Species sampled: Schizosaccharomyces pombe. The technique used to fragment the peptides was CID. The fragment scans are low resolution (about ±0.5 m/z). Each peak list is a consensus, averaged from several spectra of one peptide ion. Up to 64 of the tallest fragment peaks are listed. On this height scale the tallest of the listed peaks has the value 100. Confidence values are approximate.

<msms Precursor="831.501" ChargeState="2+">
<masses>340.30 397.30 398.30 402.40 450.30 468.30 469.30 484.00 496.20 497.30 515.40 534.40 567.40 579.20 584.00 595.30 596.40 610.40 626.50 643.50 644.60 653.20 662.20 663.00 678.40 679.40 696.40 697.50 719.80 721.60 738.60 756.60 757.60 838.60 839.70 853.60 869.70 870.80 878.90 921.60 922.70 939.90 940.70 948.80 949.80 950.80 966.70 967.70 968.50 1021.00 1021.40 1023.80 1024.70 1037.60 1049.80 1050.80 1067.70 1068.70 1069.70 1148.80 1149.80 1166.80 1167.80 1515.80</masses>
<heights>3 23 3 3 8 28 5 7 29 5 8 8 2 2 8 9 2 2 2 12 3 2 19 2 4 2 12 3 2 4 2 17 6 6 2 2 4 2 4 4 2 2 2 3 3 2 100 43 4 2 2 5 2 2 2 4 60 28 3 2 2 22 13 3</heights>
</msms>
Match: Q(pyro)LDGVVTPILQLRVK
Probability correct: 0.99
Runners-up: none
Modifications: cyclisation to pyroglutamate on Q1 | Molecular formula: C76H132N20O21 | Calculated monoisotopic mass: 1660.9876 Da | Explained intensity: 85% | Bonds covered: 11 of 14 | From protein: Meiotically up-regulated gene 35 protein (mug35, O94435)
Annotation:
mz,ion
340.30,b3
397.30,b4
398.30,b4 13C
402.40,y3
468.30,a5
484.00,y8^2
496.20,b5
515.40,y4
534.40,y9^2
567.40,a6
584.00,y10^2
595.30,b6
596.40,b6 13C
626.50,y5-NH3
643.50,y5
644.60,y5 13C
662.20,y12^2
678.40,b7-H2O
696.40,b7
697.50,b7 13C
738.60,y6-H2O
756.60,y6
757.60,y6 13C
869.70,y7
870.80,y7 13C
966.70,y8
967.70,y8 13C
1049.80,y9-H2O
1050.80,y9-NH3
1067.70,y9
1068.70,y9 13C
1148.80,y10-H2O
1166.80,y10
1167.80,y10 13C
1515.80,b14